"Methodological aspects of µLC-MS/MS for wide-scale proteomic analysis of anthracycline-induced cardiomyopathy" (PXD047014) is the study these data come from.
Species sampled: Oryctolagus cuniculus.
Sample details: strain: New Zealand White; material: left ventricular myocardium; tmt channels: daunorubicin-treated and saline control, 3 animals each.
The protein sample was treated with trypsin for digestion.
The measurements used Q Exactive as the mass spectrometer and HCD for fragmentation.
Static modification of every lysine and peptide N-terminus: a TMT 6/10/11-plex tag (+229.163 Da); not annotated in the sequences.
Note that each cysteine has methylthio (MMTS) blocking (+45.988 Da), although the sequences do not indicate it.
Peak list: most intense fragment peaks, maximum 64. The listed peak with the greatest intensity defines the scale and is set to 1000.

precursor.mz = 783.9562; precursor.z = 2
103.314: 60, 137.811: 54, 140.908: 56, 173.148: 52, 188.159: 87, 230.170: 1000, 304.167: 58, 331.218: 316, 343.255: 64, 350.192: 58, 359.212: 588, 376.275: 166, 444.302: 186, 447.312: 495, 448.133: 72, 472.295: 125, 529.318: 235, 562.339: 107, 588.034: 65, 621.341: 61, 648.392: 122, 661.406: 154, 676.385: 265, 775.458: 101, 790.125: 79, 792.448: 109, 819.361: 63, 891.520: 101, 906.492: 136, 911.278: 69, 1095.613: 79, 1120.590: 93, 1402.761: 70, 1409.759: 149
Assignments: y1 +K 376.275, y2 +A 447.312, y3 +D 562.339, y4 +V 661.406, y5 +M 792.448, y6 +V 891.520, y8 +GF 1095.613, b1 +E 359.212, b2 +I 472.295, b3 +G 529.318, b4 +F 676.385, b5 +V 775.458, b6 +M 906.492, b8 +VD 1120.590, a1 331.218, a2 444.302, a4 648.392, internal GFV 304.167, whole tag 230.170
First choice: EIGFVMVDAK
Posterior probability: 0.99
Chemical formula: C66[13C]8H121N13[15N]2O19S
Calculated mass: 1565.8893 Da
Precursor mass error: +5.5 ppm
Cleavages seen: 9 of 9
Source protein: Calsequestrin-2 (CASQ2, P31235)
Position in protein: 88-97
Taxon: Oryctolagus cuniculus
Observed mass: 1565.898 Da
Order taken from the database: none